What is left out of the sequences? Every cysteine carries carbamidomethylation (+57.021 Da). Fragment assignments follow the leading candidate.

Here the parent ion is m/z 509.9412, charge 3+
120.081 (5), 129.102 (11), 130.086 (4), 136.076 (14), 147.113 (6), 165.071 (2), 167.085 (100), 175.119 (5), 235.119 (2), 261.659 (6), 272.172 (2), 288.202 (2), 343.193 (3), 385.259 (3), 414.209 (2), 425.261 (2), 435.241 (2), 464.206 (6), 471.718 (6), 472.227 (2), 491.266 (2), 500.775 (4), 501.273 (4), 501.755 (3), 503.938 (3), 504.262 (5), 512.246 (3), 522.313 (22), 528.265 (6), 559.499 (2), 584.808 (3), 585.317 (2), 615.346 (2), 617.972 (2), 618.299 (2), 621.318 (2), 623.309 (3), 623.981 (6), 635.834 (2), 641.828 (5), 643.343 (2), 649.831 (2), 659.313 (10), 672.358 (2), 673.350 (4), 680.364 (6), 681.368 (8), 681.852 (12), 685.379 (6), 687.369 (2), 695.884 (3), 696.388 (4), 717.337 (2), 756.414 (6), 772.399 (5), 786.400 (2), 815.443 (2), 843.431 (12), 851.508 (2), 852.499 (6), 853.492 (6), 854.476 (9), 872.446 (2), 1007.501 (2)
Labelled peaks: y1+ +R at 175.119, y2+ +L at 288.202, y3+ +H at 425.261, y4+ +P at 522.313, y4++ at 261.659, y5+ +Y at 685.379, y5++ at 343.193, y6+ +A at 756.414, b4+ at 512.246, b5+ +F at 659.313, b6+ +I at 772.399, b7+ +A at 843.431, a7+ at 815.443, prec-H2O+++ at 503.938, prec-NH3+++ at 504.262, immonium F at 120.081, immonium Y at 136.076
Plausible peptides:
  ERPEFIAYPHLR	99%
Calculated monoisotopic mass: 1526.7994 Da | Precursor mass error: +1.6 ppm | Explained intensity: 29% | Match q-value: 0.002 | Stretches of unproven order: E1-E4

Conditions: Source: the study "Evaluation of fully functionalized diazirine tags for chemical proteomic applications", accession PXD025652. Taxonomy: Homo sapiens. Click to biotin-azide, streptavidin enrichment, on-bead trypsin digestion, TMT10 labeling, high-pH fractionation, nanoLC on Orbitrap Fusion Lumos with MS3 quantification. Proteolysis: trypsin. Fragmentation: HCD; instrument: Orbitrap Fusion Lumos.